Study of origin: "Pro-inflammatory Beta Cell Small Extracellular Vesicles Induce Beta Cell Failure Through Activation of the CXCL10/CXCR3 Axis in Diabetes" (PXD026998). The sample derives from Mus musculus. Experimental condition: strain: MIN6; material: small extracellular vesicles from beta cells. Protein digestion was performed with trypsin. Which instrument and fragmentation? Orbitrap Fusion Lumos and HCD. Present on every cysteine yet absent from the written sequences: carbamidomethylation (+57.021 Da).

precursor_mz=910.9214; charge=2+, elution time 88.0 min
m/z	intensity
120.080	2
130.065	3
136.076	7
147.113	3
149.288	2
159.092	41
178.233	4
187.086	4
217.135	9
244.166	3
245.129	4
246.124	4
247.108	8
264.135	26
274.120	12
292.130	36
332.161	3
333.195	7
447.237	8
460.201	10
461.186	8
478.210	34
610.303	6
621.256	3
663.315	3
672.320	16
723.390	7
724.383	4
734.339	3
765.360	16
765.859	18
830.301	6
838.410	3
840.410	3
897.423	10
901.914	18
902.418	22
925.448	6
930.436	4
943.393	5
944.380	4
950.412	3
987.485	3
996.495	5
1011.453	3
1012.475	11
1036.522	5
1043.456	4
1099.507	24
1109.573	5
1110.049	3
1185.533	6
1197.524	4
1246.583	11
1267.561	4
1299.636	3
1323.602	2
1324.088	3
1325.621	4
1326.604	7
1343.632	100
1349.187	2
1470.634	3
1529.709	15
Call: QYWPFSSSDLYNWK
Match confidence: high
Also possible: -
PTMs: none
Chemical formula: C88H113N19O24
Mass error: +4.2 ppm
Explained intensity: 80%
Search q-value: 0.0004
Neutral mass: 1819.828 Da
Peptide ends: one end was not made by the enzyme
Interpreted peaks:
y1 147.113
y2 333.195
y3 447.237
y4 610.303
y5 723.390
y6 838.410
y7 925.448
y8 1012.475
y9 1099.507
y10 1246.583
y11 1343.632
y11^2 672.320
y12 1529.709
y12^2 765.360
b2 292.130
b3 478.210
y11-H2O 1325.621
y11-NH3 1326.604
y11-H2O^2 663.315
b2-H2O 274.120
b3-H2O 460.201
b3-NH3 461.186
b12-H2O 1470.634
a2 264.135
p-H2O^2 901.914
p-NH3^2 902.418
int. PF-CO 217.135
int. PF 245.129
int. PFS 332.161
int. PFSSSD 621.256
Imm-F 120.080
Imm-Y 136.076
Imm-W 159.092
y12^2 M+1 765.859